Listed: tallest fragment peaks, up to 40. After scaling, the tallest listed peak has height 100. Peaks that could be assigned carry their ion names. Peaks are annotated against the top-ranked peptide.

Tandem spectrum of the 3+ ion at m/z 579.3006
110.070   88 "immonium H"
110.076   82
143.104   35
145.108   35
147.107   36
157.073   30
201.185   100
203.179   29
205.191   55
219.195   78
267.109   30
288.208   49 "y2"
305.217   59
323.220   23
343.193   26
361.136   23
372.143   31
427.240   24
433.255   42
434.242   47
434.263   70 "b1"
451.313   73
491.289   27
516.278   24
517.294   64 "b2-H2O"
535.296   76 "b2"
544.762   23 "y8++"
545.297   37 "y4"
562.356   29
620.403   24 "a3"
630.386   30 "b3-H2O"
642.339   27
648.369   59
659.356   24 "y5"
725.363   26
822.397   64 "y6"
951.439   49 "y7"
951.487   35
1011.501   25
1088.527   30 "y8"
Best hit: (+304.21)-ETLHEYNQELR [0.99]
Modifications: an iTRAQ 8-plex tag on the N-terminus; Molecular formula: C68[13C]7H118N21[15N]O25; Monoisotopic mass: 1734.8844 Da; Precursor error: -2.5 ppm; Share of listed intensity explained: 36%; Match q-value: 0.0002; From protein: Teneurin transmembrane protein 1 (Tenm1, A0ABK0LR19); Protein positions: 44-54; Neutral mass: 1734.880 Da; Residues whose order the peaks leave open: Q8-E9, L10-R11

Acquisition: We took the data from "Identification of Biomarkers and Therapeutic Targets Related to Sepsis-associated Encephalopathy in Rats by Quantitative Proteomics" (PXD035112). Derived from Rattus norvegicus. For digestion, trypsin was used. Acquisition instrument: TripleTOF 5600.